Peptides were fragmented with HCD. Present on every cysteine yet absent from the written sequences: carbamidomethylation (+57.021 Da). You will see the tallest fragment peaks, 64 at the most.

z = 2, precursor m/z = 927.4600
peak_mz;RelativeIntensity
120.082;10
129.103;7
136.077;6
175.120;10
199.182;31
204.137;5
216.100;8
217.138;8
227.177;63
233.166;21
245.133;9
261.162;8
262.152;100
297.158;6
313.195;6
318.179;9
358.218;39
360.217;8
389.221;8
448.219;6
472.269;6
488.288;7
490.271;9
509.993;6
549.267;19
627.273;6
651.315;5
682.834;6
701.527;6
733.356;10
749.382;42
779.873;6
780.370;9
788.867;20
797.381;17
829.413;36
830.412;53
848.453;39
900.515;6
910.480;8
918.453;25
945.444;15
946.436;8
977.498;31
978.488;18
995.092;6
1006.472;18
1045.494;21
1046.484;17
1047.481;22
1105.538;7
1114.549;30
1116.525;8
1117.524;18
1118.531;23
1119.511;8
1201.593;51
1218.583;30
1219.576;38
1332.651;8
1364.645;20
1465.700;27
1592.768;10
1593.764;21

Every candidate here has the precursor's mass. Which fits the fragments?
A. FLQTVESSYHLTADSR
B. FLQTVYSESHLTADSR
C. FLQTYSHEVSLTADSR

The answer is C. Matched b and y ions per candidate: 14 for A, 14 for B and 21 for C.

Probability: 99%
Identified fragments: [(262.152, "y2"), (1201.593, "y11"), (749.382, "y7"), (848.453, "y8"), (977.498, "y9"), (1114.549, "y10"), (1465.700, "y13"), (918.453, "precursor-H2O++"), (233.166, "a2"), (1593.764, "y14"), (788.867, "y14-NH3++"), (1364.645, "y12"), (549.267, "y5"), (1006.472, "b8"), (797.381, "y14++"), (120.082, "imm. F"), (175.120, "y1"), (733.356, "y13++"), (1592.768, "b14"), (490.271, "b4"), (389.221, "b3"), (261.162, "b2"), (1105.538, "b9"), (682.834, "y12++"), (136.077, "imm. Y"), (448.219, "y4")]